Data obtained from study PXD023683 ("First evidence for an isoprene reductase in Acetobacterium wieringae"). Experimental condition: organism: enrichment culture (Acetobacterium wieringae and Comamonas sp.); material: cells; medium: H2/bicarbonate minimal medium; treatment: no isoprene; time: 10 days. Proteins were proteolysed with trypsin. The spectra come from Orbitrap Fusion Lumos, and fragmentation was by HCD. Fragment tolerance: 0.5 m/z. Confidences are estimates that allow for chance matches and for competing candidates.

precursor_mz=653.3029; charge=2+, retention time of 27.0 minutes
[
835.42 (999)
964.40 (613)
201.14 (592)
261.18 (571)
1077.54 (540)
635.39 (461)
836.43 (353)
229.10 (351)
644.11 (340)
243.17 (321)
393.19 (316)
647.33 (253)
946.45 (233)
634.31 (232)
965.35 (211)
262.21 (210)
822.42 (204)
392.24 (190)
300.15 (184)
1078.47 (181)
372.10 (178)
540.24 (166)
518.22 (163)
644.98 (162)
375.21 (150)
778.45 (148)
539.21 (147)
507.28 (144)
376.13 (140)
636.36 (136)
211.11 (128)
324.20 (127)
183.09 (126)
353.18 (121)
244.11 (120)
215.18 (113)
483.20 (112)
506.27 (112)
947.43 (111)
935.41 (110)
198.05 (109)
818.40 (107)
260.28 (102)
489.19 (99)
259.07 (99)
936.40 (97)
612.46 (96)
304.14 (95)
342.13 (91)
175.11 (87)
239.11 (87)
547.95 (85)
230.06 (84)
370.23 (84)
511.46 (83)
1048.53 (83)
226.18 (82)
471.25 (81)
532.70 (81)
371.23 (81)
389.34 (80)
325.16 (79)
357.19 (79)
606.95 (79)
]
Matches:
#1 EVLEGMEEQNK [99%]
Modified residues: none | Molecular formula: C53H88N14O22S | Precursor error: -0.4 ppm | Matched intensity: 53% | Bond coverage: 8 of 10 | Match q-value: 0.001 | Residues the ladder does not order: E1-V2, N10-K11
Labelled peaks: 261.18 y2, 389.34 y3, 518.22 y4, 647.33 y5, 778.45 y6, 835.42 y7, 964.40 y8, 1077.54 y9, 229.10 b2, 342.13 b3, 471.25 b4, 243.17 y2-H2O, 818.40 y7-NH3, 946.45 y8-H2O, 211.11 b2-H2O, 201.14 a2, 324.20 b3-H2O or y5++, 644.11 p-H2O++, 836.43 y7 M+1, 965.35 y8 M+1, 1078.47 y9 M+1